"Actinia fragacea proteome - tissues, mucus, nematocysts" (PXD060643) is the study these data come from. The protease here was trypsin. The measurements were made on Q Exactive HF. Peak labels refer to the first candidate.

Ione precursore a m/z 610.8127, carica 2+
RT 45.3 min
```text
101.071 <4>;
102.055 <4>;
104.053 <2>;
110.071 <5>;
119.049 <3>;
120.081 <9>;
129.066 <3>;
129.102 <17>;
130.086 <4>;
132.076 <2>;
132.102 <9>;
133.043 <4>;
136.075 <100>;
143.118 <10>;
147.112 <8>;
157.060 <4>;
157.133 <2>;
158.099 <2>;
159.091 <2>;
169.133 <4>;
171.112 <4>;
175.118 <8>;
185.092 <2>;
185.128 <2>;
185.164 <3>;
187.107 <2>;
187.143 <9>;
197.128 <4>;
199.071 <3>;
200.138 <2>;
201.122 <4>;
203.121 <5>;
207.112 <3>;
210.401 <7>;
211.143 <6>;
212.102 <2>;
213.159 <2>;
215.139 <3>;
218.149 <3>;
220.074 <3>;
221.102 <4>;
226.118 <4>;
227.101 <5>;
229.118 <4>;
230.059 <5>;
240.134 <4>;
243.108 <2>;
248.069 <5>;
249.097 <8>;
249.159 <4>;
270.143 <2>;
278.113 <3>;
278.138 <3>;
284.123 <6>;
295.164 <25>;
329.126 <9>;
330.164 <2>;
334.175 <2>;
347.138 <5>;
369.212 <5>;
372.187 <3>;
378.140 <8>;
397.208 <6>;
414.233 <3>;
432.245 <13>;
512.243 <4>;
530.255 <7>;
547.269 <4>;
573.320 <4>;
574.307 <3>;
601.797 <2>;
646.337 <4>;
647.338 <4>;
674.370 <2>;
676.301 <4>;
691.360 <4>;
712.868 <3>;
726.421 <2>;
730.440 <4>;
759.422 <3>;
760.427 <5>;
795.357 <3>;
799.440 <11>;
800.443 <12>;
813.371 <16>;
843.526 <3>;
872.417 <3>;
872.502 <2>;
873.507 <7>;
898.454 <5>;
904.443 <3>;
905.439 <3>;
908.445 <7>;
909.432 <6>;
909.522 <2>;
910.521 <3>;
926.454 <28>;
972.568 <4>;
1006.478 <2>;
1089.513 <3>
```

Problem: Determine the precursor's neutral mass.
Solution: The m/z less the proton mass (1.00728), all multiplied by 2, is 1219.611 Da.

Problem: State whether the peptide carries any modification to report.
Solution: Nope.

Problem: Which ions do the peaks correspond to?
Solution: {"132.10": "y1 +L", "295.16": "y2 +Y", "691.36": "y6", "372.19": "b3 +KNE", "530.26": "b5 +GT", "813.37": "b8 +PEG", "926.45": "b9 +L", "1089.51": "b10 +Y", "226.12": "b2-NH3", "512.24": "b5-H2O", "795.36": "b8-H2O", "908.45": "b9-H2O", "909.43": "b9-NH3", "898.45": "a9", "284.12": "int. PEG", "334.18": "int. GLY", "397.21": "int. PEGL", "102.06": "E immonium", "136.08": "Y immonium"}

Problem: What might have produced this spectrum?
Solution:
- KNEGTPEGLYL, 99%

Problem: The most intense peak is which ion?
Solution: At m/z 136.075 the ion is Y immonium, which denotes the immonium ion of tyrosine.

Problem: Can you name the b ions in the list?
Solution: b3, b5, b8, b9 and b10.

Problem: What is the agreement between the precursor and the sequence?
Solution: Calculated m/z 610.8115 implies an error of +1.9 ppm.